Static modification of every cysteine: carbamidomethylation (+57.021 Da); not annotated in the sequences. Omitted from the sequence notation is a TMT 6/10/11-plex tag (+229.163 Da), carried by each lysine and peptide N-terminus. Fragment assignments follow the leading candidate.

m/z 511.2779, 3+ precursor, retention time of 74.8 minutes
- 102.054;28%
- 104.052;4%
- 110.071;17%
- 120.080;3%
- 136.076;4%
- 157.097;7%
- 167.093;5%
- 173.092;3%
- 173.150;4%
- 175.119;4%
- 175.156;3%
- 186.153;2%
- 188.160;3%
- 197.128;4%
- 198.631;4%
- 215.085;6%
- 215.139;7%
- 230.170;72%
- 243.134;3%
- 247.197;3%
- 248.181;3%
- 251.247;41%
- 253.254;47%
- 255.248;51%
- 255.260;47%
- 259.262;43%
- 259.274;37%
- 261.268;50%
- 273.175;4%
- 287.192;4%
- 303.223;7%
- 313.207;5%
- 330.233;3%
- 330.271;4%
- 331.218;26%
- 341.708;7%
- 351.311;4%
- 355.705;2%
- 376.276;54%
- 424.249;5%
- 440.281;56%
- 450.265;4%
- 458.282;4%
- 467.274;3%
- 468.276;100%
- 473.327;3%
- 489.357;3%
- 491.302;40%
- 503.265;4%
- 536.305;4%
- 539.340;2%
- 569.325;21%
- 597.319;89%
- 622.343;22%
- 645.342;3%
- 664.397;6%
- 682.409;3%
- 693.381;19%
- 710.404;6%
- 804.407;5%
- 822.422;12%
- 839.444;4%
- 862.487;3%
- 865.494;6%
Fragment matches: [(102.054, "immonium E"), (104.052, "immonium M"), (110.071, "immonium H"), (215.139, "internal EI-CO"), (230.170, "cleaved tag"), (243.134, "internal EI"), (303.223, "a1"), (331.218, "b1"), (355.705, "b4++"), (376.276, "y1"), (440.281, "a2"), (450.265, "b2-H2O"), (468.276, "b2"), (491.302, "y2"), (569.325, "a3"), (597.319, "b3"), (622.343, "y3"), (682.409, "a4"), (693.381, "y4"), (710.404, "b4"), (804.407, "y5-H2O"), (822.422, "y5"), (839.444, "b5")]
ID: THEIEAMDK (99%)
Molecular formula: C60[13C]8H112N14[15N]2O21S; Calculated mass: 1530.8118 Da; Precursor error: +0.1 ppm; Cleavages seen: 8 of 8; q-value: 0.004; Protein's organism: Mytilus galloprovincialis; Observed mass: 1530.812 Da; Residues the ladder does not order: none

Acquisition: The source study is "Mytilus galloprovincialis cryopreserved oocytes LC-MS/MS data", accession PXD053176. Material from Mytilus galloprovincialis was analysed. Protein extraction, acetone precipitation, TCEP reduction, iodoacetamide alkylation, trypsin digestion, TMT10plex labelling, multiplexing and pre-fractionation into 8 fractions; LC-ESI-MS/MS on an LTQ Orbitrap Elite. Conditions of this sample: material: oocytes; multiplexed conditions: seawater control, DMSO 1.5 M, ethylene glycol 1.5 M, each cryoprotectant with flash freezing or monitored slow freezing; fraction: 3. The peptides come from proteins digested with trypsin. Acquisition instrument: LTQ Orbitrap Elite.